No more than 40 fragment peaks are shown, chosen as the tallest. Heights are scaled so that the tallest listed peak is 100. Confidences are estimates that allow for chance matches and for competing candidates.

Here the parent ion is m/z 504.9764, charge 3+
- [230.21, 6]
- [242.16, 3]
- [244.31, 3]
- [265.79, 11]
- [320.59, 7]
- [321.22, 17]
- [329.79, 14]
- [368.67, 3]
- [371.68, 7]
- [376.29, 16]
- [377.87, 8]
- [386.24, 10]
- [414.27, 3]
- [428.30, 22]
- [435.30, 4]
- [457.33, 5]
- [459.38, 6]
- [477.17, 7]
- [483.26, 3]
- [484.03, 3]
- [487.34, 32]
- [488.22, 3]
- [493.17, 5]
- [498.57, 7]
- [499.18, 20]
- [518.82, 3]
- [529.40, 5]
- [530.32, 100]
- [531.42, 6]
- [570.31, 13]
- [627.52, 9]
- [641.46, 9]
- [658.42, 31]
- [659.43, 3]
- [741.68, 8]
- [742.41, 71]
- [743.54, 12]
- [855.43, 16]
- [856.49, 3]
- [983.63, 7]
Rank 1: [+229.1629]-LNIGDLQAT[-18.0106]K[+229.1629]
Reliability: 85%
Modifications: a TMT 6/10/11-plex tag on the N-terminus, dehydration on T9 and a TMT 6/10/11-plex tag on K10
Explained intensity: 77%
Order taken from the database: L1-N2
Annotation: [(230.21, "y2++"), (265.79, "y3++"), (329.79, "y4++"), (371.68, "b5++"), (376.29, "y1"), (386.24, "y5++"), (428.30, "b6++"), (457.33, "b2"), (459.38, "y2"), (483.26, "b7-H2O++"), (499.18, "precursor-H2O+++"), (518.82, "b8-H2O++"), (530.32, "y3"), (531.42, "y3 M+1"), (570.31, "b3"), (627.52, "b4"), (641.46, "y4-NH3"), (658.42, "y4"), (659.43, "y4 M+1"), (742.41, "b5"), (743.54, "b5 M+1"), (855.43, "b6"), (856.49, "b6 M+1"), (983.63, "b7")]

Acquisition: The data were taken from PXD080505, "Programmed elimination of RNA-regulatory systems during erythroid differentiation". Species listed for the study: Homo sapiens and Mus musculus. Conditions of this sample: material: sorted blood reticulocytes; method: TMT multiplexed, SPS-MS3 with FAIMS; fraction: BPRP fraction 01. Proteolysis: trypsin. The technique used to fragment the peptides was CID. The fragment scans are low resolution (about ±0.5 m/z).